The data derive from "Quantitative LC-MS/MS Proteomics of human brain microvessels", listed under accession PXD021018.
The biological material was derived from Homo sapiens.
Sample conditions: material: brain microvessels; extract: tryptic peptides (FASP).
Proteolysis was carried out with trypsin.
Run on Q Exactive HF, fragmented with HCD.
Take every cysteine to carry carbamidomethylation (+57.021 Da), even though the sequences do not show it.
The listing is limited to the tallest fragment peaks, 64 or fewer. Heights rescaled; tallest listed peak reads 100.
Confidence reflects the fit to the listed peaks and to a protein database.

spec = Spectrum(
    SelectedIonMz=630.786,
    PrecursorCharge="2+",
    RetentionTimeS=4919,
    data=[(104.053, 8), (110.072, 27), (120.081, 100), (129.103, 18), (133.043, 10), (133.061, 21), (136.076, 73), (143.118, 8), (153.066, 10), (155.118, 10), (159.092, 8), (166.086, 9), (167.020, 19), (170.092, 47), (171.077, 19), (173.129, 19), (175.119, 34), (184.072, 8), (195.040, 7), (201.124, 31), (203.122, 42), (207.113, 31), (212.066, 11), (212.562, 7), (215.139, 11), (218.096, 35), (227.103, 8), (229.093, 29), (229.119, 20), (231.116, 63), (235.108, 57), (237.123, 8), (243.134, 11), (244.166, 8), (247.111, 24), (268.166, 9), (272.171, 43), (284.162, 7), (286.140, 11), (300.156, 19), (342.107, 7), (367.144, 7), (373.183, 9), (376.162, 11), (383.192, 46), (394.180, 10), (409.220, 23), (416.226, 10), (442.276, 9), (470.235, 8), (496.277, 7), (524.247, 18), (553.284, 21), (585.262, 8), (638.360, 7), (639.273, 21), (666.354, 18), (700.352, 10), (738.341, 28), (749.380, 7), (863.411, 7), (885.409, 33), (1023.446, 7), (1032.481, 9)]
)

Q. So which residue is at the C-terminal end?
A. Arginine, symbol R.

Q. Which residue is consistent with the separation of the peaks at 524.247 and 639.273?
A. Delta = 115.026; match: aspartate (D) (residue mass 115.027).

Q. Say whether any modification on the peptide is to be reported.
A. No, none to report.

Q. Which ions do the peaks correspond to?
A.
mz,ion
120.081,imm(F)
136.076,imm(Y)
175.119,y1
212.066,b2-NH3
229.093,b2
376.162,b3
409.220,y3
524.247,y4
639.273,y5
738.341,y6
885.409,y7
1032.481,y8

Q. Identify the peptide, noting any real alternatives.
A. NNFFVDDYAR, high